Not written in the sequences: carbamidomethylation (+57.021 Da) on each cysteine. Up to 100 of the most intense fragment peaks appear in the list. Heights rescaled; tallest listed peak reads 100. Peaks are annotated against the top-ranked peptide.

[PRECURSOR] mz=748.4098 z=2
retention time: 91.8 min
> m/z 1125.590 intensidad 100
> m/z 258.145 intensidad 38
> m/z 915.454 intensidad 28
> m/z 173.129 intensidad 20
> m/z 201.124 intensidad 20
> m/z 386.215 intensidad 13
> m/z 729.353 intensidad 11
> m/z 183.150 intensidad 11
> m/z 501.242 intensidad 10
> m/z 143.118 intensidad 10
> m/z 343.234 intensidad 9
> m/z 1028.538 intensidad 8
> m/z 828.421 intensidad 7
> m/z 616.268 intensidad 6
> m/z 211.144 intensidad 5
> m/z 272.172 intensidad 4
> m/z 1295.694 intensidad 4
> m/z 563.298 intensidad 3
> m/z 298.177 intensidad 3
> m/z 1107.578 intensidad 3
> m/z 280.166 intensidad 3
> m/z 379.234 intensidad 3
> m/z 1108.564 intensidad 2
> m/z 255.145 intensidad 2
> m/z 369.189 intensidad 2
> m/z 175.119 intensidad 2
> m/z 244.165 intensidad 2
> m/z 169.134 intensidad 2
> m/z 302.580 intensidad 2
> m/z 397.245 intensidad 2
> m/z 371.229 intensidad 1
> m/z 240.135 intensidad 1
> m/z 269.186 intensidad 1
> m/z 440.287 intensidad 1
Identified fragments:
175.119 y1+
272.172 y2+
386.215 y3+
501.242 y4+
616.268 y5+
729.353 y6+
828.421 y7+
915.454 y8+
1028.538 y9+
1125.590 y10+
563.298 y10++
1295.694 y12+
201.124 b2+
258.145 b3+
371.229 b4+
255.145 y2-NH3+
369.189 y3-NH3+
1107.578 y10-H2O+
1108.564 y10-NH3+
240.135 b3-H2O+
173.129 a2+
343.234 a4+
183.150 internal IP-CO
211.144 internal IP
280.166 internal PLS-H2O
298.177 internal PLS
397.245 internal PLSV
Suggested sequence: SLGIPLSVLDDNPR
Confidence: 99%
Other contenders: none
PTMs: none
Theoretical neutral mass: 1494.8042 Da
Precursor error: +0.6 ppm
Backbone bonds with an ion: 12 of 13
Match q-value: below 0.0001
Source protein: ribose-5-phosphate isomerase (KK1_011088, A0A151TXP4)
Measured neutral mass: 1494.805 Da

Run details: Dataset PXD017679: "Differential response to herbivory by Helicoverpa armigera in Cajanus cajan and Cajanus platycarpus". Sampled organism(s): Cajanus cajan. Sample details: material: leaf. Digest: trypsin. Instrument | Q Exactive HF.